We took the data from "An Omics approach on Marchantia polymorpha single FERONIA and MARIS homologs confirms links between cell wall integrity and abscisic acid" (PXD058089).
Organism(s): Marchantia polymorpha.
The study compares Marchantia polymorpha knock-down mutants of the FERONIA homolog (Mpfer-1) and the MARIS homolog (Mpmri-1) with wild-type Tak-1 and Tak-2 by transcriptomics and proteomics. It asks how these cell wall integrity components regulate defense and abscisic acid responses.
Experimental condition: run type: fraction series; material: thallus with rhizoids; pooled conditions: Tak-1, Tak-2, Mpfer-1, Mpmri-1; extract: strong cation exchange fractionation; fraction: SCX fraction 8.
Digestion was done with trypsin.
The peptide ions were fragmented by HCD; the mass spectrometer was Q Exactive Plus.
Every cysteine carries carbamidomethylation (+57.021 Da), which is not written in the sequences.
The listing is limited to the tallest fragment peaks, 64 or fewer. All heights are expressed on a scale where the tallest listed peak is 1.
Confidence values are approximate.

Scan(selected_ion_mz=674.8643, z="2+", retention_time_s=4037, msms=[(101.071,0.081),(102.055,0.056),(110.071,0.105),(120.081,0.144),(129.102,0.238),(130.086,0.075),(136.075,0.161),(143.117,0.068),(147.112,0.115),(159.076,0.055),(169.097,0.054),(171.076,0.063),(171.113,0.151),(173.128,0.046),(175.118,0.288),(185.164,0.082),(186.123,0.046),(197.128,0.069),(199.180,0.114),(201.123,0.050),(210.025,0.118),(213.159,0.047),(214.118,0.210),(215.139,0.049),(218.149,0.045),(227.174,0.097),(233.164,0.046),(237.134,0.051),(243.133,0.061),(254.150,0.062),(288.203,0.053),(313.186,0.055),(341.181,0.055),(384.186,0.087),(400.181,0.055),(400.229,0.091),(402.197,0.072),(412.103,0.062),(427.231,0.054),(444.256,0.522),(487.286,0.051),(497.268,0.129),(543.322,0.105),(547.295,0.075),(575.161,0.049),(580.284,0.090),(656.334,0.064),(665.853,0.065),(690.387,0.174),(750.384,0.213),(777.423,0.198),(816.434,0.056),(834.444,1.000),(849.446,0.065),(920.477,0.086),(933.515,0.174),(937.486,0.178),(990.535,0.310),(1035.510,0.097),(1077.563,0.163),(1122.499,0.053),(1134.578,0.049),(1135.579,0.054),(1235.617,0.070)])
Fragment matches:
* 175.118 = y1 +R
* 444.256 = y4 +PAT
* 543.322 = y5 +V
* 690.387 = y6 +F
* 777.423 = y7 +S
* 834.444 = y8 +G
* 933.515 = y9 +V
* 990.535 = y10 +G
* 1077.563 = y11 +S
* 171.113 = b2 +IG
* 427.231 = y4-17
* 816.434 = y8-18
* 254.150 = b3-18
* 341.181 = b4-18
* 497.268 = b6-18
* 143.117 = a2
* 665.853 = precursor-18^2
* 159.076 = int GT
* 169.097 = int PA
* 197.128 = int VP
* 214.118 = int GVG
* 120.081 = imm F
Peptide call: IGTSGVGSFVPATR
Conf.: high, 99%
Lower-ranked matches: none found
Precursor mass error: -0.5 ppm; Explained intensity: 55%; From protein: Protein LTV1 homolog (AXG93_1865s1110, A0A176WH87); Organism: Marchantia polymorpha; Order not fixed by the main ion series: I1-G2, P11-T13